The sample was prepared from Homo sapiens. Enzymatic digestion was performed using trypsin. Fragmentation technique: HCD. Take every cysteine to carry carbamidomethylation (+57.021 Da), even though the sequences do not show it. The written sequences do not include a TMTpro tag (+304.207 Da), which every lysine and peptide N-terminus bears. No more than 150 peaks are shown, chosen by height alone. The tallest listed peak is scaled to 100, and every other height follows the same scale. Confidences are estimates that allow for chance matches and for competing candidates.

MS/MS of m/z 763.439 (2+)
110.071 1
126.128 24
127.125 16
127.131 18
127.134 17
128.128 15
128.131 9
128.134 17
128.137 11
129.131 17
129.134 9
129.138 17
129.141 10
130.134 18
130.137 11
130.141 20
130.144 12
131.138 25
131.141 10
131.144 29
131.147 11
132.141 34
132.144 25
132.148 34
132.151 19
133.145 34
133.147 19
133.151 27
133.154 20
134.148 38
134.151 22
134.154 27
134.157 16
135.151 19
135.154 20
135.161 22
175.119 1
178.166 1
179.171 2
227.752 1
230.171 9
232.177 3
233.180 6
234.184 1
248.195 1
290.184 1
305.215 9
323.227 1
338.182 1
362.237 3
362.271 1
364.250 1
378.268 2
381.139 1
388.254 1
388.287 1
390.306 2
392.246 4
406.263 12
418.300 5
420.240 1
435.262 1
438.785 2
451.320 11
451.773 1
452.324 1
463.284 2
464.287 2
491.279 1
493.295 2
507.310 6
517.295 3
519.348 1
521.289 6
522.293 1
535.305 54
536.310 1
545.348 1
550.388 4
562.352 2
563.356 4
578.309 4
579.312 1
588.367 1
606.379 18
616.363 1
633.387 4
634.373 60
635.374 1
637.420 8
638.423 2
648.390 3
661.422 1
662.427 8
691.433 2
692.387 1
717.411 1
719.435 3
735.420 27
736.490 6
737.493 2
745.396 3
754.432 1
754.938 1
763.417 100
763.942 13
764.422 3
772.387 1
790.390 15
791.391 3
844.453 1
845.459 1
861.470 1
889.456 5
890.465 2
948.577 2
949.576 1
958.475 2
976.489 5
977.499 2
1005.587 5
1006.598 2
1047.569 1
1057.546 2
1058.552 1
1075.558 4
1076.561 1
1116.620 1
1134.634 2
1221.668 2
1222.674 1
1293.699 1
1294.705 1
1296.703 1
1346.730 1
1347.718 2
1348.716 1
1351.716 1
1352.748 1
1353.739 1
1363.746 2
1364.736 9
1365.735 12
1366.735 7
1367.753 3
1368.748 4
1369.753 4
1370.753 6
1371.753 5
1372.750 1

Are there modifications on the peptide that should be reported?
None to report.

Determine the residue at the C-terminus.
Lysine, i.e. K.

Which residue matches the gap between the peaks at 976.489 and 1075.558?
gap=99.069; residue=valine (V); residue mass=99.068

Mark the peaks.
134.148 = reporter ion, 132.148 = reporter ion, 133.145 = reporter ion, 132.141 = reporter ion, 131.144 = reporter ion, 133.151 = reporter ion, 134.154 = reporter ion, 132.144 = reporter ion, 131.138 = reporter ion, 126.128 = reporter ion, 134.151 = reporter ion, 135.161 = reporter ion, 135.154 = reporter ion, 130.141 = reporter ion, 133.154 = reporter ion, 133.147 = reporter ion, 132.151 = reporter ion, 135.151 = reporter ion, 130.134 = reporter ion, 127.131 = reporter ion, 127.134 = reporter ion, 129.138 = reporter ion, 129.131 = reporter ion, 128.134 = reporter ion, 127.125 = reporter ion, 134.157 = reporter ion, 128.128 = reporter ion, 790.390 = b5, 130.144 = reporter ion, 130.137 = reporter ion, 128.137 = reporter ion, 131.147 = reporter ion, 451.320 = y1, 129.141 = reporter ion, 131.141 = reporter ion, 128.131 = reporter ion, 305.215 = tag ion, 129.134 = reporter ion, 637.420 = y3, 521.289 = b2, 736.490 = y4, 889.456 = b6, 976.489 = b7, 1005.587 = y7, 550.388 = y2, 392.246 = b1, 1075.558 = b8, 578.309 = b3, 791.391 = b5 iso1, 948.577 = y6, 958.475 = b7-H2O, 1006.598 = y7 iso1, 737.493 = y4 iso1, 977.499 = b7 iso1, 638.423 = y3 iso1, 493.295 = a2, 890.465 = b6 iso1, 1134.634 = y8, 1057.546 = b8-H2O, 452.324 = y1 iso1, 754.432 = precursor-H2O²⁺, 1076.561 = b8 iso1, 754.938 = precursor-H2O²⁺ iso1, 522.293 = b2 iso1, 1047.569 = a8, 772.387 = b5-H2O, 579.312 = b3 iso1, 364.250 = a1, 1058.552 = b8-H2O iso1, 949.576 = y6 iso1, 1116.620 = y8-H2O

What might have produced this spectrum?
SEGPDVSVK - 99%

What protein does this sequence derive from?
Ligand-dependent corepressor (LCOR, Q96JN0), residues 406 to 414.

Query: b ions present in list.
b1, b2, b3, b5, b6, b7 and b8.